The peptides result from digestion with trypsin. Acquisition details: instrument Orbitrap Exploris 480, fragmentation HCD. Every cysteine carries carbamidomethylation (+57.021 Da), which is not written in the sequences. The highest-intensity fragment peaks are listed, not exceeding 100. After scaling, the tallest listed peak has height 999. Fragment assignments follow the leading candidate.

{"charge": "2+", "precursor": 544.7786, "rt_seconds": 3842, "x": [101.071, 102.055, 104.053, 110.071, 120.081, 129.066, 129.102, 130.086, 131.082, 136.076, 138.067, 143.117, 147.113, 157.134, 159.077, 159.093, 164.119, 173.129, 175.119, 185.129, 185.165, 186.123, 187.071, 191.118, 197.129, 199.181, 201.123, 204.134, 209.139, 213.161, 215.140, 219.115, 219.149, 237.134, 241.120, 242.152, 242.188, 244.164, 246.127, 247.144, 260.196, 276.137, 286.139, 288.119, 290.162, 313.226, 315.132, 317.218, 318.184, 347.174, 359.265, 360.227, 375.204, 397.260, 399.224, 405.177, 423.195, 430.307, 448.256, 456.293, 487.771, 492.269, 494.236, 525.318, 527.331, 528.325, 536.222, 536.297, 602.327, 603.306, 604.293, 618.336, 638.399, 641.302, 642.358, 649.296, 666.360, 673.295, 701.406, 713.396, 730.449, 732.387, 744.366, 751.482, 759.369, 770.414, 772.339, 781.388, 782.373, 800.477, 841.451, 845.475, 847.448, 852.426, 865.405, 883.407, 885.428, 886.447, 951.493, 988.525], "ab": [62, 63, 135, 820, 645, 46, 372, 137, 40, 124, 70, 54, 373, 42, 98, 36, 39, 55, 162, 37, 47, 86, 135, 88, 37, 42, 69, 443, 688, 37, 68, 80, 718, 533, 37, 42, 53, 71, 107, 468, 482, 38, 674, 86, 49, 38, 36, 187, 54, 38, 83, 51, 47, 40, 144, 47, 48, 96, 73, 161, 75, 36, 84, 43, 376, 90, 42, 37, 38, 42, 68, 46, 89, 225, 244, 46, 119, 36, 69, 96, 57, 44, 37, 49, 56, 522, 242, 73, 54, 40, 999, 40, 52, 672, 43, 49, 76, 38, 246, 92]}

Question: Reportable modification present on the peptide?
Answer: Nope.

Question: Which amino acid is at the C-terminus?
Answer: K, lysine.

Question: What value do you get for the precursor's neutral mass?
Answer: Neutral mass = 2 × (m/z − 1.00728) = 1087.543 Da.

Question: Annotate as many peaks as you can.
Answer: y1 +K 147.113; y2 +G 204.134; y3 +L 317.218; y4 +M 448.256; y6 +AF 666.360; y7 +D 781.388; y8 +A 852.426; y9 +V 951.493; b2 +HV 237.134; b4 +AD 423.195; b5 +A 494.236; b6 +F 641.302; b7 +M 772.339; b8 +L 885.428; y1-H2O 129.102; y1-NH3 130.086; y2-H2O 186.123; b3-H2O 290.162; a2 209.139; int VAD 286.139; int ADAF 405.177; Imm-M 104.053; Imm-H 110.071; Imm-F 120.081

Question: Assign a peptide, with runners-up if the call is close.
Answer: HVADAFMLGK - 0.99
Another precursor seems to contribute: VFAGADAPIAR, charge 2, m/z 544.30; its peaks: y1 175.119; b2 247.144; b4 375.204; y4 456.293; y5 527.331; y6 642.358; y7 713.396; y8 770.414; y9 841.451; y10 988.525